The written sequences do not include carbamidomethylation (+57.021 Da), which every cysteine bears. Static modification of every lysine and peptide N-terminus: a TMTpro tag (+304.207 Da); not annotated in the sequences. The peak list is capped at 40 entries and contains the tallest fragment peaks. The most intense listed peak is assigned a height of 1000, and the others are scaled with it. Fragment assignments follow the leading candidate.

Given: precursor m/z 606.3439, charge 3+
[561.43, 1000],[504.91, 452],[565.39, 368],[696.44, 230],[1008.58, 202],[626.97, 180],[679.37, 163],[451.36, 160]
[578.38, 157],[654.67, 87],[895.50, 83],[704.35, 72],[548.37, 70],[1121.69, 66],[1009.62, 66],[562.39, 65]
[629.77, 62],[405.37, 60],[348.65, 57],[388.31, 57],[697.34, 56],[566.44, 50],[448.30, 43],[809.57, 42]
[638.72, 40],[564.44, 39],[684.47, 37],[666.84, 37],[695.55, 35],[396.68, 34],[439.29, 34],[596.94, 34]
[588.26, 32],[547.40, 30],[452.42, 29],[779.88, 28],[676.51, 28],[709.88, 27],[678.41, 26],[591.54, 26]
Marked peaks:
451.36 → y1 +K
565.39 → y2 +N
696.44 → y3 +M
809.57 → y4 +I
405.37 → y4(2+)
895.50 → b4
448.30 → b4(2+)
1008.58 → b5 +L
504.91 → b5(2+)
1121.69 → b6 +I
561.43 → b6(2+)
626.97 → b7(2+) +M
547.40 → y2-18
548.37 → y2-17
678.41 → y3-18
679.37 → y3-17
439.29 → b4-18(2+)
704.35 → a3
452.42 → y1 iso1
566.44 → y2 iso1
697.34 → y3 iso1
1009.62 → b5 iso1
Proposed peptide: YYTYLIMNK, probability 99%
Modifications: only the fixed ones
Precursor error: +0.5 ppm
Share of listed intensity explained: 80%
From protein: Complement C3 (C3, P01024)
Residues: 489-497
Organism: Homo sapiens
Precursor neutral mass: 1816.010 Da
Order taken from the database: Y1-Y4

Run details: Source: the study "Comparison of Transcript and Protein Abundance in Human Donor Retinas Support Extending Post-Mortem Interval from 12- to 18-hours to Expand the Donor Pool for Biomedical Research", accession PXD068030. Biological source: Homo sapiens. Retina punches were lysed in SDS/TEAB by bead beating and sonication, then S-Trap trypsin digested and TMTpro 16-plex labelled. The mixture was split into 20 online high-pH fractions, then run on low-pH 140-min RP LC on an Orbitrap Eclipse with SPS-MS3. Experimental condition: material: retina (macular punch inferior to fovea); mixed in multiplex: post-mortem interval 12 h and 18 h, 7 donors; fraction: high pH fraction 40% acetonitrile. Proteins were proteolysed with trypsin. The spectra come from Orbitrap Eclipse, and fragmentation was by CID. Fragment tolerance: 0.5 m/z.